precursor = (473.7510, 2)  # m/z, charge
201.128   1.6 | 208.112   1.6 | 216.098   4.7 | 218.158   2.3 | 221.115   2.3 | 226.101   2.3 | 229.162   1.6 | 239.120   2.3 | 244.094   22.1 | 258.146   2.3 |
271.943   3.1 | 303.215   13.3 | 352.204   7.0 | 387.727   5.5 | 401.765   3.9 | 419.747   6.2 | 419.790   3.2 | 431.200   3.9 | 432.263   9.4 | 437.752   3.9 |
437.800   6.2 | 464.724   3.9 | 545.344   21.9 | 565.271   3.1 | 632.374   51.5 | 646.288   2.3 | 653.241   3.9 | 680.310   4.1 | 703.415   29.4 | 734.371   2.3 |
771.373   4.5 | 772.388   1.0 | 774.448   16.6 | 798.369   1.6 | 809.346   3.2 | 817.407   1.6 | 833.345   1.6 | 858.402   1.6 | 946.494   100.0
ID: GDAASIEKR
How sure: 0.99
Intensity explained: 78% | Neutral mass: 945.487 Da | Order taken from the database: G1-D2
Fragment assignments: a3 216.098; b3 244.094; EK internal 258.146; y2 303.215; y6++ 352.204; y7++ 387.727; y3 432.263; y4 545.344; y5 632.374; y6 703.415; b8 772.388; y7 774.448; p 946.494

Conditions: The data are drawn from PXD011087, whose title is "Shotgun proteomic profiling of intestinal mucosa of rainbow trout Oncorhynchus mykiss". The sample derives from Oncorhynchus mykiss. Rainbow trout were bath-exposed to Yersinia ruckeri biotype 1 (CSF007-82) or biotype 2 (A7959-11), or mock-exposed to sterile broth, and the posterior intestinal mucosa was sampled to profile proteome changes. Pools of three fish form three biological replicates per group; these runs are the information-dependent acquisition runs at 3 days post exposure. The sample: material: posterior intestinal mucosa; treatment: Yersinia ruckeri biotype 1 (CSF007-82) bath exposure; time: 3 days post exposure; extract: FASP tryptic digest. Enzymatic digestion was performed using trypsin. Spectrometer: TripleTOF 5600.